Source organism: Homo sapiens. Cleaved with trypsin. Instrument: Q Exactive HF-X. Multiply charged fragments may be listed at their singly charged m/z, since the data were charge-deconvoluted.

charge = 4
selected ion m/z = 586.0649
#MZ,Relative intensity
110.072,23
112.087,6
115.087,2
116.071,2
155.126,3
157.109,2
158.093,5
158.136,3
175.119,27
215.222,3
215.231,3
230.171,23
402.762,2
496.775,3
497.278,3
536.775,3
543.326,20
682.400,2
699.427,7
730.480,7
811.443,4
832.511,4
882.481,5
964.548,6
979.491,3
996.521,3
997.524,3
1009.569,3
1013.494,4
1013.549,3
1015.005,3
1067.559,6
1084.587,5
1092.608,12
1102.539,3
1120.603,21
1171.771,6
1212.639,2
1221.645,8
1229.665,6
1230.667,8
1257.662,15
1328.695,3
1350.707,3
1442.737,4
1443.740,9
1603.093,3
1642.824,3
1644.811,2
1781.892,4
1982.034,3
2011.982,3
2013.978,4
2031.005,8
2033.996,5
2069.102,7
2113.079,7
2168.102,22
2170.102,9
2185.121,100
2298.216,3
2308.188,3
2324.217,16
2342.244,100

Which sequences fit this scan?
(+229.16)-MK(+229.16)NC(+57.02)QHANAERPTVAR
ID confidence: confident
Other possibilities: none found

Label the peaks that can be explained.
110.07,Imm-H
112.09,Imm-R-NH3
157.11,y1-H2O
158.09,y1-NH3
175.12,y1
230.17,intact tag
496.78,b4(2+)
543.33,y5
682.40,y6-NH3
699.43,y6
811.44,y7-NH3
832.51,b3
882.48,y8-NH3
996.52,y9-NH3
997.52,y9-NH3+i
1013.55,y9
1067.56,y10-NH3
1084.59,y10
1092.61,a5
1120.60,b5
1221.65,y11
1229.67,a6
1230.67,a6+i
1257.66,b6
1328.70,b7
1442.74,b8
1642.82,b10
1781.89,b11-NH3

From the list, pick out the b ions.
b3, b4, b5, b6, b7, b8 and b10.

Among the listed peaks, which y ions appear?
y1, y5, y6, y9, y10 and y11.

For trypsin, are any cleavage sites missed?
The sequence shows 1: after K2.

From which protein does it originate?
U3 small nucleolar RNA-associated protein 18 homolog (UTP18, Q9Y5J1), residues 238 to 253.